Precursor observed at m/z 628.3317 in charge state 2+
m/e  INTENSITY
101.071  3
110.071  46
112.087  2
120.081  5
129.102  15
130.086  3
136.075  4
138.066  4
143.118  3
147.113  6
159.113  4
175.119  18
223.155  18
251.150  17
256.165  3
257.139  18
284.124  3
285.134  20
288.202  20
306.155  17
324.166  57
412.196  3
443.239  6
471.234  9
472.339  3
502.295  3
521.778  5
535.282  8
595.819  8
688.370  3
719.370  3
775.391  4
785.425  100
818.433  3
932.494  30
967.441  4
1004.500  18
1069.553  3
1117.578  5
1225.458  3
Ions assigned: 175.119 = y1+ | 688.370 = y7+ | 785.425 = y8+ | 932.494 = y9+ | 1069.553 = y10+ | 535.282 = y10++ | 324.166 = b3+ | 471.234 = b4+ | 306.155 = b3-H2O+ | 159.113 = a2+ | 443.239 = a4+ | 257.139 = int. HF-CO | 285.134 = int. HF | 101.071 = imm Q | 110.071 = imm H | 112.087 = imm R-NH3 | 120.081 = imm F
Call: SVHFPGQAVGTR, 90%
Chemical formula: C55H86N18O16 | Calculated mass: 1254.6469 Da | Mass error: +1.5 ppm | Cleavages seen: 5 of 11 | Source protein: Glutamine--fructose-6-phosphate aminotransferase [isomerizing] 1 (GFPT1, Q06210) | Residues: 191-202 | Order not fixed by the main ion series: S1-V2, G6-T11

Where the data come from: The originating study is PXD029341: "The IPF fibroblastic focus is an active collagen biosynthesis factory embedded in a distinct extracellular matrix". The sample comes from Homo sapiens. Sample conditions: material: lung tissue, laser capture microdissected; clinical group: non-fibrotic control. The peptides come from proteins digested with trypsin. How were the spectra acquired? On Q Exactive HF, using HCD.